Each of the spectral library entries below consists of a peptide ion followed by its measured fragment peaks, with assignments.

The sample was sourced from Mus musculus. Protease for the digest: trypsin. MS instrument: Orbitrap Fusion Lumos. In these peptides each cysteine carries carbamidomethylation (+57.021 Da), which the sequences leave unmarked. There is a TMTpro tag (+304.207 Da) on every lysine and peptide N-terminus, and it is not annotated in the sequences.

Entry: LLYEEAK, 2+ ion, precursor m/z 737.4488
108.291		6.3
110.072		23.9
120.081		15.5
136.077		18.2 "imm. Y"
142.486		6.5
167.082		16.2
173.150		11.3
175.120		16.4
181.098		9.4
183.152		7.1
211.145		11.8
229.122		6.1
230.171		74.4
247.408		6.2
248.194		10.8
305.215		74.4 "intact tag"
323.226		9.3
388.290		17.7
390.304		51.3 "a1"
418.301		100.0 "b1"
434.257		7.0
451.324		53.0 "y1"
478.273		7.7
520.345		7.2
522.360		23.0 "y2"
531.386		58.4 "b2"
580.368		6.6
651.403		18.1 "y3"
661.409		13.3
662.407		20.9
666.451		16.6 "a3"
694.449		24.8 "b3"
715.420		9.4
780.448		21.8 "y4"
795.495		10.6 "a4"
823.495		28.3 "b4"
902.478		7.8
924.537		12.5 "a5"
943.512		25.4 "y5"
952.544		36.7 "b5"
953.529		10.8
1023.566		12.8 "b6"
1056.589		15.4 "y6"
1169.678		10.6
1244.731		13.3
1300.756		8.7
1312.780		10.6
1317.774		34.2
1318.768		52.1
1320.784		8.4
Match confidence: 99%